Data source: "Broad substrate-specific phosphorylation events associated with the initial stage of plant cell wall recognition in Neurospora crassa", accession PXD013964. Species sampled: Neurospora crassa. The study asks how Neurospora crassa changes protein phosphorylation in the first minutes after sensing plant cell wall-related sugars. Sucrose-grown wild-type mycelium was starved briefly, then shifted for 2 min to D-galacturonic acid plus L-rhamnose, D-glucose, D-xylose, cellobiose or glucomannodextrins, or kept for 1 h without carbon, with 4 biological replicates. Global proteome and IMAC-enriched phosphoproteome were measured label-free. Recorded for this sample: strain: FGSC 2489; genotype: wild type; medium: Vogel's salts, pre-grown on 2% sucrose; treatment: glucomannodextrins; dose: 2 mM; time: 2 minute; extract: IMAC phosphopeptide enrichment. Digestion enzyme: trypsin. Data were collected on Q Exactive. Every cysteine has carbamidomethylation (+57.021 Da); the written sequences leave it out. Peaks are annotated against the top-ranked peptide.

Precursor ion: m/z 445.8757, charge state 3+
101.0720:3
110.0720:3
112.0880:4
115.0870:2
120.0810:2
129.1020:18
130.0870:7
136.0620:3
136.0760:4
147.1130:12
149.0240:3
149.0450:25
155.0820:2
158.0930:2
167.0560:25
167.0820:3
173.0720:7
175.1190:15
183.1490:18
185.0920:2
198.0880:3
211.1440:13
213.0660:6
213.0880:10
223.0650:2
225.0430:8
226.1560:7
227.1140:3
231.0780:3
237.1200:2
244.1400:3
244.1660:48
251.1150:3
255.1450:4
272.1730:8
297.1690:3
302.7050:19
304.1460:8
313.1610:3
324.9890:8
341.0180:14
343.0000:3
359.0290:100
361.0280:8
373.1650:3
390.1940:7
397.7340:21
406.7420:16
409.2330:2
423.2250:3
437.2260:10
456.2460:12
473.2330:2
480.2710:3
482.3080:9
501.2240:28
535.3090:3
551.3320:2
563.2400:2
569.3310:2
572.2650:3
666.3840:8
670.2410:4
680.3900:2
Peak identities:
ion	m/z
y2	244.1660
b4-H3PO4	501.2240
y1-H2O	129.1020
y1	147.1130
y4	456.2460
b2	304.1460
y6	666.3840
y2-H2O	226.1560
y1-NH3	130.0870
b5	670.2410
imm R-NH3	112.0880
int(PLPD)	423.2250
imm Q	101.0720
b4-H3PO4++	251.1150
b5-H3PO4	572.2650
b3-H3PO4	373.1650
y5	569.3310
Sequence: RM[+15.9949]S[+79.9663]QAPLPDPK
Reliability: 99%
Lower-ranked matches: none found
Molecular formula: C53H91N16O20PS
Precursor error: -0.1 ppm
Organism: Neurospora crassa
Measured neutral mass: 1334.605 Da
Stretches of unproven order: R1-M2, S3-A5, P8-D9